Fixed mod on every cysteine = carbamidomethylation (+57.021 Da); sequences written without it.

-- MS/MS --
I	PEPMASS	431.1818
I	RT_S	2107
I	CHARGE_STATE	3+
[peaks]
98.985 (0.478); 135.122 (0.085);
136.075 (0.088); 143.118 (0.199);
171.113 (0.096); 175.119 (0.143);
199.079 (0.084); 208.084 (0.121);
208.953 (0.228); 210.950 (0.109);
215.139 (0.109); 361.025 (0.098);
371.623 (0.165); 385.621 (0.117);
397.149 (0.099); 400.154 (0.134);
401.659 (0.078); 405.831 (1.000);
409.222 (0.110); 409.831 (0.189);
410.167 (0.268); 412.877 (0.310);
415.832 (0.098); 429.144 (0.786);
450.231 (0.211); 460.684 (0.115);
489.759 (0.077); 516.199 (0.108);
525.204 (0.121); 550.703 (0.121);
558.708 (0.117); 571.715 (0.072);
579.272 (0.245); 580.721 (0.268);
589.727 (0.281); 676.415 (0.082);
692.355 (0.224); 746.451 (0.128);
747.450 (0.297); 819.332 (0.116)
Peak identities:
- y9 2+, 589.727
- y9-H2O 2+, 580.721
- y1, 175.119
- y8 2+, 525.204
- y7 2+, 460.684
- y3, 409.222
- a2, 215.139
- y8-H2O 2+, 516.199
- imm. Y, 136.075
What it could be: {"IEEACEIYAR and a calcium ion in place of two protons (+37.947 Da), position not fixed by the fragments": "good"}
Protein: Alpha-soluble NSF attachment protein (Napa, Q9DB05); Species: Mus musculus

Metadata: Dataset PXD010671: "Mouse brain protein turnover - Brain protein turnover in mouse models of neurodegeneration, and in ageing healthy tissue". Sampled organism(s): Mus musculus. Sample conditions: medium: heavy lysine (13C6-lysine) diet. Protein cleavage by trypsin. Mass spectrometer Q Exactive, fragmentation HCD.